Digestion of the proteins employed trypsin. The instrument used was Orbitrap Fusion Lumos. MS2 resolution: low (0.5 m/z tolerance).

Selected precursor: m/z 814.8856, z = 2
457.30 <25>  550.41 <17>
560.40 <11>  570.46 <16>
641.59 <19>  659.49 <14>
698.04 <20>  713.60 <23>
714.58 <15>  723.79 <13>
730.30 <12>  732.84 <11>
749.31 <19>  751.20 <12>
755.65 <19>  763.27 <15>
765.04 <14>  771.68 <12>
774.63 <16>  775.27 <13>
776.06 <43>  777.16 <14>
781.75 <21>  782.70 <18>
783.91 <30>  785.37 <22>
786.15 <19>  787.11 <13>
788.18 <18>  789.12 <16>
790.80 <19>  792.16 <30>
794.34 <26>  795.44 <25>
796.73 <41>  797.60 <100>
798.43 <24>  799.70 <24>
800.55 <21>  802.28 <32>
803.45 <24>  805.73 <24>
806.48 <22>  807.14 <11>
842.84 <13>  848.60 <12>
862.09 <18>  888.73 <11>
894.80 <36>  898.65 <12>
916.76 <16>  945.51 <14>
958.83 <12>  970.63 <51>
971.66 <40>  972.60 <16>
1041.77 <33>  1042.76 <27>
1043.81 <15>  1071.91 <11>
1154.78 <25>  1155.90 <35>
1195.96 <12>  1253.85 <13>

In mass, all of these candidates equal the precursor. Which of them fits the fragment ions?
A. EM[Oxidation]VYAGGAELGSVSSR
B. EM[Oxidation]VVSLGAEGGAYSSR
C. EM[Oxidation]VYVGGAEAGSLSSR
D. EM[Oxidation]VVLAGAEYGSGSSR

The peptide is EM[Oxidation]VVLAGAEYGSGSSR (D).

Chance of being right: 99%
Annotated peaks: [(457.30, "b4-H2O or y9^2"), (550.41, "y6"), (570.46, "b5-H2O"), (641.59, "b6-H2O"), (659.49, "b6"), (713.60, "y7"), (898.65, "b9-H2O"), (916.76, "b9"), (970.63, "y10"), (1041.77, "y11"), (1042.76, "y11 isotope"), (1154.78, "y12"), (1253.85, "y13")]